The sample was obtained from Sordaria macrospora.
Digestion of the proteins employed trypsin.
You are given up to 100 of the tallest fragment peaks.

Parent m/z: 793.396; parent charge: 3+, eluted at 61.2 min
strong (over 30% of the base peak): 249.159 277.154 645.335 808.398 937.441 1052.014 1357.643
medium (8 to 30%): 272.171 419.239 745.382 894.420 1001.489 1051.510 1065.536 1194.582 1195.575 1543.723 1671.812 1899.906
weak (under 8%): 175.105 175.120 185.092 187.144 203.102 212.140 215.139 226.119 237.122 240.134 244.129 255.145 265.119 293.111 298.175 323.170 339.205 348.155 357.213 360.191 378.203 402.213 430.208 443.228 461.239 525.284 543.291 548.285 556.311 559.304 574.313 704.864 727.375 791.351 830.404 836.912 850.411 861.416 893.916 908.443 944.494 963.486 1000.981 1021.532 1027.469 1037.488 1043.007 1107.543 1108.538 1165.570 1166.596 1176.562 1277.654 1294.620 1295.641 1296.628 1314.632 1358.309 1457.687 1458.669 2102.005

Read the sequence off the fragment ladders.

The uncharged mass of the precursor at m/z 793.396 (3+) is 2377.166 Da.

Take water plus a proton (19.018) as the start and read the y series from the C-terminus:
y1 175.120: +156.102 = R
y2 272.171: +97.051 = P
y3 419.239: +147.068 = F
y4 548.285: +129.046 = E
y5 645.335: +97.050 = P
y6 808.398: +163.063 = Y
y7 937.441: +129.043 = E
y8 1065.536: +128.095 = K
y9 1194.582: +129.046 = E
y10 1357.643: +163.061 = Y
y11 1543.723: +186.080 = W
y12 1671.812: +128.089 = K
y14 1899.906: +228.094 = tentatively D + L/I, or E + V, or M + P, or N + N, order unknown
y16 2102.005: +202.099 = a mass that would fit T + T
Final y -> MH+: 276.17 = a gap (residues unknown)

b ions read from the N-terminal end; the starting point is a proton (1.007):
b2 277.154: +276.147 = tentatively L/I + Y, order unknown
b3 378.203: +101.049 = T
b(n) 1021.532: +643.329 = a gap (residues unknown)

Joining the ladders at b 378.203 and y 1899.906: 101.07 = T

Combined: [276.147]TT[228.094]KWYEKEYPEFPR. These steps give only the mass of each gap.

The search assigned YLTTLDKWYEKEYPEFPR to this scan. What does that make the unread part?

276.147 Da is YL, whose residues add up to 276.147.
228.094 Da is LD, whose residues add up to 228.111.
Peptide mass: 2377.163 Da (calculated).

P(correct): 99%
Peak labels:
y1 +R	175.120
y2 +P	272.171
y3 +F	419.239
y4 +E	548.285
y5 +P	645.335
y5++	323.170
y6 +Y	808.398
y7 +E	937.441
y8 +K	1065.536
y9 +E	1194.582
y10 +Y	1357.643
y11 +W	1543.723
y12 +K	1671.812
y13++ +D	893.916
y14 +L	1899.906
y15++ +T	1000.981
y16 +T	2102.005
y16++	1051.510
b2 +YL	277.154
b3 +T	378.203
b8	1021.532
y2-NH3	255.145
y3-NH3	402.213
y9-H2O	1176.562
y16-NH3++	1043.007
b3-H2O	360.191
b4-H2O	461.239
b5-H2O	574.313
b9-H2O	1166.596
b10-H2O	1295.641
b10-NH3	1296.628
a2	249.159
int. TT-CO	175.105
int. TT-H2O	185.092
int. LT-CO	187.144
int. TT	203.102
int. LT	215.139
int. DK	244.129
int. YE-CO	265.119
int. YE	293.111
int. LDK	357.213
int. DKW	430.208
int. LDKW	543.291
y9 isotope	1195.575